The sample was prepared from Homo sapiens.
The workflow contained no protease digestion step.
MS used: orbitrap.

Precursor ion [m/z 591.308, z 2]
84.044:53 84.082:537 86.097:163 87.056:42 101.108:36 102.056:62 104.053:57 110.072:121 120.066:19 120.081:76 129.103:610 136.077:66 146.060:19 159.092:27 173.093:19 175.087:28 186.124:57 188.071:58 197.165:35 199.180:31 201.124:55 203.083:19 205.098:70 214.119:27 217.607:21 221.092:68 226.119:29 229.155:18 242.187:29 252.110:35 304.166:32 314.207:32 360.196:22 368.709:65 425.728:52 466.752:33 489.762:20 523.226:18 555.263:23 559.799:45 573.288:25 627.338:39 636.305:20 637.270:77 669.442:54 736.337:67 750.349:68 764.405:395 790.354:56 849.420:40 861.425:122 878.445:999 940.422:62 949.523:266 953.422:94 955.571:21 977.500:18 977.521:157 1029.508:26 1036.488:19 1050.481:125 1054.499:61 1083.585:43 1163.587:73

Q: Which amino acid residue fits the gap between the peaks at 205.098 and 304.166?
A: Peak-to-peak difference 99.068; matches valine (V), residue mass 99.068.

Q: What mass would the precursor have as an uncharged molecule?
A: That works out to 1180.601 Da: (m/z − 1.00728) × 2.

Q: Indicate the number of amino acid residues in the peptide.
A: 10 amino acid residues.

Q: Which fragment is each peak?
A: 84.044 imm E-H2O | 84.082 imm K-NH3 | 86.097 imm L/I | 87.056 imm N | 101.108 a1 | 102.056 imm E | 110.072 imm H | 159.092 imm W | 205.098 y1 | 242.187 b2 | 304.166 y2 | 555.263 y4 | 627.338 b6 | 764.405 b7 | 861.425 b8-NH3 | 878.445 b8 | 940.422 y8 | 949.523 a9 | 977.521 b9 | 1036.488 y9-NH3

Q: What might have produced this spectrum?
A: KLAENAHNVW (0.99)

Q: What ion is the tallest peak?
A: The peak at m/z 878.445 belongs to b8, i.e. the first 8 residues (KLAENAHN), charge 1+.

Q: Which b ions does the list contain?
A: b2, b6, b7, b8 and b9.

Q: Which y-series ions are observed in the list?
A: y1, y2, y4 and y8.

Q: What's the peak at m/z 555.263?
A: m/z 555.263 is due to y4, that is, the last 4 residues (HNVW), charge 1+.